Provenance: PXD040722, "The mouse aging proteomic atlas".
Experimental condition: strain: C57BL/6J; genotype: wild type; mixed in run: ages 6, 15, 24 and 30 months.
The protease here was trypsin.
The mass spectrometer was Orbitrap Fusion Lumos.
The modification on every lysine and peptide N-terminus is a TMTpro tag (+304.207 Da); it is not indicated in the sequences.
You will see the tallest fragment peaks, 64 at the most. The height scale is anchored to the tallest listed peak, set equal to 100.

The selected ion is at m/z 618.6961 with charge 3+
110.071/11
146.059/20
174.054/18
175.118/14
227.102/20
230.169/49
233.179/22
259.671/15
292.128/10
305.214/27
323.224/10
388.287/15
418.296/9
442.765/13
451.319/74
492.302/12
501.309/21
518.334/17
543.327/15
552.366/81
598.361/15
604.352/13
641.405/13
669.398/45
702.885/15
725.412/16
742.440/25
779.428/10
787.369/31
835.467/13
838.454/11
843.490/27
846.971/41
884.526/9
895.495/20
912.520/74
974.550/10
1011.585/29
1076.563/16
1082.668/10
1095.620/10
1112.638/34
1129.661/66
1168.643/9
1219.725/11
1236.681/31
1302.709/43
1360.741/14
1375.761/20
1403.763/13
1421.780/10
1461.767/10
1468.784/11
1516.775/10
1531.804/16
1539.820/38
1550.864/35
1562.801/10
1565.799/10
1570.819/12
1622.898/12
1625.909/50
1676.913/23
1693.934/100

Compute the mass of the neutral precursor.
1853.066 Da, i.e. (m/z − 1.00728) × 3.

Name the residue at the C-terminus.
Lysine, symbol K.

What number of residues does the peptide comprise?
The peptide is 11 residues long.

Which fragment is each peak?
  451.319 y1
  552.366 y2
  742.440 y3
  843.490 y4
  1168.643 y7
  518.334 b2
  259.671 b2^2
  912.520 b6
  1011.585 b7
  1112.638 b8
  1302.709 b9
  1403.763 b10
  725.412 y3-NH3
  501.309 b2-NH3
  598.361 b3-NH3
  669.398 b4-NH3
  895.495 b6-NH3
  884.526 a6
  1375.761 a10
  305.214 whole tag

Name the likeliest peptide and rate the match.
GRPAPEVTW(kyn)TK (90%)